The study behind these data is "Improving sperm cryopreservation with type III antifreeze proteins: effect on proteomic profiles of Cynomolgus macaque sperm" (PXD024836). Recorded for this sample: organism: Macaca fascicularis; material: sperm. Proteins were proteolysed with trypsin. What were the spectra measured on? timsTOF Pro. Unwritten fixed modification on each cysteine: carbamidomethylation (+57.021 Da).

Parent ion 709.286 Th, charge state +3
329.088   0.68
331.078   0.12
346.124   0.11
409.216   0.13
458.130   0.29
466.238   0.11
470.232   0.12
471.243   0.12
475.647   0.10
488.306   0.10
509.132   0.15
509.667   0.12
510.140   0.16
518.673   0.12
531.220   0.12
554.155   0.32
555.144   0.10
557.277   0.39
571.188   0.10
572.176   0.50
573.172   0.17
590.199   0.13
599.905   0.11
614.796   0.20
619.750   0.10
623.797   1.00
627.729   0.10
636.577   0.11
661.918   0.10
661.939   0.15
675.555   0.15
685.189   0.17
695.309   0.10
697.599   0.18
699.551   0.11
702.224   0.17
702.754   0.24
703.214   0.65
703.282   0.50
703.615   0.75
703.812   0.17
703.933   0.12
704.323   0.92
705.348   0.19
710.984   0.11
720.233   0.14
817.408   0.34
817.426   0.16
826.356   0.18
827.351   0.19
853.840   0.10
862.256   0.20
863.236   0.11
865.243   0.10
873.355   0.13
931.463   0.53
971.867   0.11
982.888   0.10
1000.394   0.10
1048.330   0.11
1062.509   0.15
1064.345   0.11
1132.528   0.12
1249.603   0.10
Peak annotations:
y11^2: 623.797
prec-NH3^3: 703.615
b3-NH3: 329.088
b6-NH3: 703.214
y8: 931.463
b5-NH3: 572.176
prec-H2O^3: 703.282
y5: 557.277
b4-NH3: 458.130
b7-H2O: 862.256
y11-H2O^2: 614.796
y14^2: 826.356
b6-H2O: 702.224
y12^2: 703.812
y7: 817.426
y9: 1062.509
b6: 720.233
y7^2: 409.216
y10-NH3: 1132.528
b7-NH3: 863.236
b9: 1064.345
y8^2: 466.238
b5-H2O: 571.188
y12-NH3^2: 695.309
What it could be:
1. QGCENMCPSMNLFSHGTR, 90%
PTMs: only the fixed ones
Theoretical neutral mass: 2124.8598 Da
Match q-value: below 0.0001
Observed mass: 2124.836 Da
Order taken from the database: Q1-E4, N5-M6, P8-S9, L12-F13, S14-R18